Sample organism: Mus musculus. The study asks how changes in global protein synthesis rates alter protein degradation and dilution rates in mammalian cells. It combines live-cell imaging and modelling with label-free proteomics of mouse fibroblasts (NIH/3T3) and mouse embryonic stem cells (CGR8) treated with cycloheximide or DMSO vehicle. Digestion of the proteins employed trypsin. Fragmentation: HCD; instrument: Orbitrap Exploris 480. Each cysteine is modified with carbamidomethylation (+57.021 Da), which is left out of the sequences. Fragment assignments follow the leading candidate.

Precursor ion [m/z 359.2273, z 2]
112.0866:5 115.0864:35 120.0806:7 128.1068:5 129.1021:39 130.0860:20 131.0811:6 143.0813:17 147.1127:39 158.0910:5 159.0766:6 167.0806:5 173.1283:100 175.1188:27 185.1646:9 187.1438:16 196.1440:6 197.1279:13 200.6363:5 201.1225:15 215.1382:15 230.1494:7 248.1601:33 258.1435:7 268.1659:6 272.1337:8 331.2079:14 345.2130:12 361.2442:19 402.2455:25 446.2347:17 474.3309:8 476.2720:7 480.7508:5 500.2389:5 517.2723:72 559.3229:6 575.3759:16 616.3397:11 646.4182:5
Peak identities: y1+ = 147.1127; y2+ = 248.1601; y3+ = 361.2442; y4+ = 474.3309; y5+ = 575.3759; y6+ = 646.4182; b2+ = 143.0813; y1-H2O+ = 129.1021; y1-NH3+ = 130.0860; y2-H2O+ = 230.1494; a2+ = 115.0864
Proposed peptides:
  AATILTK (0.99)
Calculated mass: 716.4432 Da
Matched intensity: 35%
Bonds covered: 6 of 6
Organism: Mus musculus
Residues whose order the peaks leave open: none